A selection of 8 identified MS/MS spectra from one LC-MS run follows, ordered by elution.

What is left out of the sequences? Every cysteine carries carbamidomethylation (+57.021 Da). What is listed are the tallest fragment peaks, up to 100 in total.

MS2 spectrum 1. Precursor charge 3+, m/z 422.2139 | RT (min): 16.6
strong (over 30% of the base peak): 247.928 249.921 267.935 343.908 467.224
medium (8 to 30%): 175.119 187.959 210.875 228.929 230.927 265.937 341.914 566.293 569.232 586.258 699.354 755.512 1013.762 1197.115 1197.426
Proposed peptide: NNNKDIVYER
Match confidence: 90%
Modifications: none
Theoretical neutral mass: 1263.6208 Da
Precursor mass error: -0.7 ppm
Bonds covered: 4 of 9
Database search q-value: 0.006
Neutral mass: 1263.620 Da
Fragment ions:
m/z 467.224: y3
m/z 175.119: y1
m/z 566.293: y4
m/z 569.232: b5-NH3
m/z 586.258: b5

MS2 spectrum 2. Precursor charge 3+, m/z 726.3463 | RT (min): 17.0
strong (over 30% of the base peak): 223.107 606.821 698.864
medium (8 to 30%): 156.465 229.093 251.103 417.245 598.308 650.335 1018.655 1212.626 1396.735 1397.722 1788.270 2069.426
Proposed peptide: SYSTNNNPSPNDNLNKGNVK
Match confidence: 90%
Modifications: none
Theoretical neutral mass: 2176.0145 Da
Precursor mass error: +1.2 ppm
Bonds covered: 5 of 19
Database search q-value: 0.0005
Neutral mass: 2176.017 Da
Fragment ions:
m/z 223.107: a2
m/z 606.821: y11²⁺
m/z 698.864: y13²⁺
m/z 251.103: b2
m/z 1212.626: y11
m/z 650.335: y12²⁺
m/z 1396.735: y13
m/z 598.308: y11-NH3²⁺
m/z 417.245: y4
m/z 229.093: int(NN)

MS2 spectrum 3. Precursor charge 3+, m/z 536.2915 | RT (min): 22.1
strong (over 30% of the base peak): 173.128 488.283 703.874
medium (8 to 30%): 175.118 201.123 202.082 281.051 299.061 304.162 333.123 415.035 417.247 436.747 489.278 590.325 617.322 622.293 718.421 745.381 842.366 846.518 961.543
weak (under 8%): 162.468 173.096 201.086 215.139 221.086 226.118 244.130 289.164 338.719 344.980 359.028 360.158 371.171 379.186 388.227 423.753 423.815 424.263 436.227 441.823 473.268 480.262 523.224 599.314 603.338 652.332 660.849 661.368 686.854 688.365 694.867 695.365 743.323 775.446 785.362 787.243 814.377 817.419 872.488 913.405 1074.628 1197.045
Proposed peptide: SLSNMLDKKTTVNR
Match confidence: 99%
Modifications: none
Theoretical neutral mass: 1605.8508 Da
Precursor mass error: +1.1 ppm
Bonds covered: 11 of 13
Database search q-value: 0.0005
Neutral mass: 1605.853 Da
Fragment ions:
m/z 173.128: a2
m/z 703.874: y12²⁺
m/z 590.325: y5
m/z 202.082: int(SN)
m/z 718.421: y6
m/z 175.118: y1
m/z 201.123: b2
m/z 961.543: y8
m/z 489.278: y4
m/z 333.123: int(SNM)
m/z 846.518: y7
m/z 695.365: y12-NH3²⁺
m/z 603.338: y10²⁺
m/z 1074.628: y9
m/z 694.867: y12-H2O²⁺
m/z 244.130: int(DK)
m/z 289.164: y2
m/z 360.158: int(MLD)
m/z 388.227: y3

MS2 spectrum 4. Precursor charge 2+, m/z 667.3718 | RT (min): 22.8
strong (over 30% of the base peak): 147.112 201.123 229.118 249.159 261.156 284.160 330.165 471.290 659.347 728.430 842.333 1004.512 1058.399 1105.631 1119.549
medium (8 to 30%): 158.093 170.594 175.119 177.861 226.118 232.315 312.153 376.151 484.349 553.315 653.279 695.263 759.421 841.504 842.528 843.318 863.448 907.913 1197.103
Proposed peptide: VETYLKEPINK
Match confidence: 99%
Modifications: none
Theoretical neutral mass: 1332.7289 Da
Precursor mass error: +0.1 ppm
Bonds covered: 7 of 10
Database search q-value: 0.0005
Neutral mass: 1332.729 Da
Fragment ions:
m/z 201.123: a2
m/z 471.290: y4
m/z 229.118: b2
m/z 261.156: y2
m/z 147.112: y1
m/z 728.430: y6
m/z 1105.631: y9
m/z 330.165: b3
m/z 863.448: b7
m/z 312.153: b3-H2O
m/z 841.504: y7
m/z 553.315: y9²⁺

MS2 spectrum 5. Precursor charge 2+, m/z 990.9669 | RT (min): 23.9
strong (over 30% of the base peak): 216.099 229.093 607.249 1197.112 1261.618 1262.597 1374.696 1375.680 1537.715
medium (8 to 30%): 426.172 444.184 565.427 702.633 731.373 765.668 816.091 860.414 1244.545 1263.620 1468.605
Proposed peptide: NNSQYISTNVENENLNK
Match confidence: 90%
Modifications: none
Theoretical neutral mass: 1979.9185 Da
Precursor mass error: +0.4 ppm
Bonds covered: 6 of 16
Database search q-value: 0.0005
Neutral mass: 1979.919 Da
Fragment ions:
m/z 1261.618: y11
m/z 229.093: b2
m/z 1374.696: y12
m/z 216.099: int(SQ)
m/z 607.249: b5
m/z 731.373: y6
m/z 860.414: y7
m/z 444.184: b4
m/z 426.172: b4-H2O

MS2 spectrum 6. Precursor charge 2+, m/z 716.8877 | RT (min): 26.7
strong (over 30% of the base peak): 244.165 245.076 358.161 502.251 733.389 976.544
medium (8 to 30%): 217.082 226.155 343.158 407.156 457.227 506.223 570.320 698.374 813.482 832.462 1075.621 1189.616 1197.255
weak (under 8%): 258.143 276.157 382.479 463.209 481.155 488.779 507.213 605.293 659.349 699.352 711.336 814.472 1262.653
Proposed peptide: DEIVYNEVKVPK
Match confidence: 90%
Modifications: none
Theoretical neutral mass: 1431.7609 Da
Precursor mass error: -0.1 ppm
Bonds covered: 5 of 11
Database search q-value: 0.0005
Neutral mass: 1431.761 Da
Fragment ions:
m/z 245.076: b2
m/z 358.161: b3
m/z 244.165: y2
m/z 976.544: y8
m/z 217.082: a2
m/z 1075.621: y9
m/z 407.156: int(YNE)
m/z 506.223: int(VYNE)
m/z 457.227: b4
m/z 1189.616: b10
m/z 813.482: y7
m/z 226.155: y2-H2O
m/z 343.158: int(NEV)
m/z 488.779: y8²⁺

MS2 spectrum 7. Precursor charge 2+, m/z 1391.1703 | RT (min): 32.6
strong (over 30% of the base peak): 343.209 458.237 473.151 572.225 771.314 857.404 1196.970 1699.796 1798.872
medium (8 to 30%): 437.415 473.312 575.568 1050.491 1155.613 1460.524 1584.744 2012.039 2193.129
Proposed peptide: (ac)-GEEDVQALVVDNGSGNVKAGVAGDDAPR
Match confidence: 90%
Modifications: acetylation on the N-terminus
Theoretical neutral mass: 2780.3213 Da
Precursor mass error: +1.7 ppm
Bonds covered: 9 of 27
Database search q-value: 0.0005
Neutral mass: 2780.326 Da
Fragment ions:
m/z 771.314: b7
m/z 343.209: y3
m/z 572.225: b5
m/z 473.151: b4
m/z 1798.872: y19
m/z 1699.796: y18
m/z 857.404: y9
m/z 458.237: y4
m/z 1155.613: y12

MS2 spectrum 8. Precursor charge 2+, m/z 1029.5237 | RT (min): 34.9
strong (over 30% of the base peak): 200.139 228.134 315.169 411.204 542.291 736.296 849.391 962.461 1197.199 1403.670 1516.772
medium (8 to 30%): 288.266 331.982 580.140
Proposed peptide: NISNIINNNVILNNCSNK
Match confidence: 90%
Modifications: only the fixed ones
Theoretical neutral mass: 2057.0324 Da
Precursor mass error: +0.2 ppm
Bonds covered: 7 of 17
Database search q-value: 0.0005
Neutral mass: 2057.033 Da
Fragment ions:
m/z 228.134: b2
m/z 200.139: a2
m/z 849.391: y7
m/z 542.291: b5
m/z 736.296: y6
m/z 315.169: b3
m/z 1403.670: y12
m/z 1516.772: y13
m/z 962.461: y8
m/z 411.204: b4-H2O

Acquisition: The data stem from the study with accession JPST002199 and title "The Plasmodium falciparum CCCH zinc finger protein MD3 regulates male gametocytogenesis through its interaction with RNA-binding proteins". Conditions of this sample: organism: Plasmodium falciparum. Protease used: trypsin. Ion dissociation was performed by HCD.